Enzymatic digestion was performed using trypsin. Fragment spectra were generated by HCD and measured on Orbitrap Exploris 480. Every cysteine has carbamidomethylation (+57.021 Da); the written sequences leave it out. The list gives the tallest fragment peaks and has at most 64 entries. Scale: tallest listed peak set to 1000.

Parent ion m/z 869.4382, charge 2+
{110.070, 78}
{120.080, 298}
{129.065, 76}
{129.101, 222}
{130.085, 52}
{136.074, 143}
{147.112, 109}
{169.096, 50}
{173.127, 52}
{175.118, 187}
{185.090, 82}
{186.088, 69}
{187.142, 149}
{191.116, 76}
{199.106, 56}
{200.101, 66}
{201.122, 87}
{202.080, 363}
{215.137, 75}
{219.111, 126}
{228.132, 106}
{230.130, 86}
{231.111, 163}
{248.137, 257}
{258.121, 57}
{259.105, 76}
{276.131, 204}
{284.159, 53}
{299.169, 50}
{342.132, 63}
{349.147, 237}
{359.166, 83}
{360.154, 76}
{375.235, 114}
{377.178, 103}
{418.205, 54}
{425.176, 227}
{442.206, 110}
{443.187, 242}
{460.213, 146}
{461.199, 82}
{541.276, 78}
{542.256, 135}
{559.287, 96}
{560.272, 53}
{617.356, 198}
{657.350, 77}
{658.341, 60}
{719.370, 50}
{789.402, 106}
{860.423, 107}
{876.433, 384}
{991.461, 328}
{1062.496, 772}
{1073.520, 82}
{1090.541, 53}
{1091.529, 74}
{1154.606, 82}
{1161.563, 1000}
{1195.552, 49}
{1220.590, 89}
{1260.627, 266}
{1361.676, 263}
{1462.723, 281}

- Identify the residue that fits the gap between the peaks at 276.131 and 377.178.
  Observed difference: 101.047. Matching residue: threonine (T). Residue mass: 101.048.

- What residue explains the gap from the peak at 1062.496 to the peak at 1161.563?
  Difference 99.067, in line with valine (V) (residue mass 99.068).

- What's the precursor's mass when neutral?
  1736.862 Da, from (m/z − 1.00728) × 2.

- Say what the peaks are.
  120.08 immonium F, 173.13 int. TV-CO, 175.12 y_1, 201.12 int. TV, 248.14 a_2, 258.12 b_2-H2O, 259.11 b_2-NH3, 276.13 b_2, 359.17 b_3-H2O, 360.15 b_3-NH3, 375.24 y_3, 377.18 b_3, 460.21 b_4-H2O, 461.20 b_4-NH3, 559.29 b_5-H2O, 560.27 b_5-NH3, 617.36 y_5, 789.40 y_7, 860.42 p-H2O++, 876.43 y_8, 991.46 y_9, 1062.50 y_10, 1161.56 y_11, 1260.63 y_12, 1361.68 y_13, 1462.72 y_14

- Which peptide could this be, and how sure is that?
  {"QFTTVVADSGDIESIR": "very strong"}

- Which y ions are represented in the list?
  y1, y3, y5, y7, y8, y9, y10, y11, y12, y13 and y14.

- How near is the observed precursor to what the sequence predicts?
  Calculated m/z 869.4363 implies an error of +2.2 ppm.

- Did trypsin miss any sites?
  It has none.

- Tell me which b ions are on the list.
  b2 and b3.